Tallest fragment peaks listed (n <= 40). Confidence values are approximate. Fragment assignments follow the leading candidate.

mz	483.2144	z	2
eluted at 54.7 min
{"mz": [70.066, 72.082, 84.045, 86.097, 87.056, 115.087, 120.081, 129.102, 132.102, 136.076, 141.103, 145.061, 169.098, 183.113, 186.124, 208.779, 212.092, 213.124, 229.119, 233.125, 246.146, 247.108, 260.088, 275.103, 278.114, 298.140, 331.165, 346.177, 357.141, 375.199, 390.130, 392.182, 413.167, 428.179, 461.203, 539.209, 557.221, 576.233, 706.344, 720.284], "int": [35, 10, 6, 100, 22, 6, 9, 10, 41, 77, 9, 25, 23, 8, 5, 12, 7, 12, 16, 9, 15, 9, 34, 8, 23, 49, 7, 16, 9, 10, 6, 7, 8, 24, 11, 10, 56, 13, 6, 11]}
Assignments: 132.102 is y1; 246.146 is y2; 706.344 is y6; 145.061 is b2; 260.088 is b3; 357.141 is b4; 428.179 is b5; 557.221 is b6; 720.284 is b7; 229.119 is y2-17; 392.182 is y3-17; 539.209 is b6-18; 141.103 is PA-28 internal; 169.098 is PA internal; 278.114 is YN internal; 298.140 is PAE internal; 413.167 is DPAE internal; 461.203 is PAEY internal; 70.066 is Imm-P; 84.045 is Imm-E-18; 86.097 is Imm-L/I; 87.056 is Imm-N; 136.076 is Imm-Y
Proposed peptides:
- SGDPAEYNL 99%
Chemical formula: C41H60N10O17
Calculated mass: 964.4138 Da
Error: +0.5 ppm
Protein: Prelamin-A/C (LMNA, P02545)
Position in protein: 573-581
Measured neutral mass: 964.414 Da

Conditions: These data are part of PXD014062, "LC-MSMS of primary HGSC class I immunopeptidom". The material is from Homo sapiens. Sample details: material: ovarian tumor tissue; clinical group: high-grade serous ovarian carcinoma; extract: MHC class I immunoprecipitated peptides (W6/32). No protease digestion was performed before the peptides were measured. What were the spectra measured on? Q Exactive HF.